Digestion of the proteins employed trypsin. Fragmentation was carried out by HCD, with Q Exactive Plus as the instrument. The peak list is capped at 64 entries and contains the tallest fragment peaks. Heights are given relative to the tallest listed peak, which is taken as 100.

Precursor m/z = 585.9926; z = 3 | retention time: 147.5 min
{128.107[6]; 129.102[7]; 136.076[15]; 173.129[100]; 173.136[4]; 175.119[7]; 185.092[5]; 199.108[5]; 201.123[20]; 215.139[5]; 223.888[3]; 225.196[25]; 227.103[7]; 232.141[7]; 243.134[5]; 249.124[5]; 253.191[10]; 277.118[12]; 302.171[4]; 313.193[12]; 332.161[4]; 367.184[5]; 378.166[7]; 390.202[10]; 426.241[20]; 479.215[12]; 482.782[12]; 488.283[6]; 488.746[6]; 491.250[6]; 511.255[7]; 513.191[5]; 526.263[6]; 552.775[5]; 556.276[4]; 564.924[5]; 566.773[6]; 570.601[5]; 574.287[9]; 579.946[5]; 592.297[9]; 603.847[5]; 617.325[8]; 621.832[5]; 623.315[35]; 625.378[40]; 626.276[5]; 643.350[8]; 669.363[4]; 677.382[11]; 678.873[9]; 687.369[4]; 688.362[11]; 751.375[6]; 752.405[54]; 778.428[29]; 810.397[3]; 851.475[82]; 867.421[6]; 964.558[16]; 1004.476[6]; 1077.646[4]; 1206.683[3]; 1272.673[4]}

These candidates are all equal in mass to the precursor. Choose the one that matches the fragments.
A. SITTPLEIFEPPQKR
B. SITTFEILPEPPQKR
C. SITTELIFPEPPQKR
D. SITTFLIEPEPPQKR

Answer: B

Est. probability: 0.99
Ion assignments: y1+ (175.119), y5+ (625.378), y5++ (313.193), y7+ (851.475), y7++ (426.241), y8+ (964.558), y8++ (482.782), y9+ (1077.646), y10+ (1206.683), y10++ (603.847), y11++ (677.382), y13++ (778.428), b2+ (201.123), b3+ (302.171), a2+ (173.129), internal-PE-CO (199.108), internal-IT (215.139), internal-PE (227.103), internal-EI (243.134), internal-TF (249.124), internal-FE (277.118), internal-TFE (378.166), internal-FEI (390.202), internal-TTFE (479.215), internal-TFEI (491.250)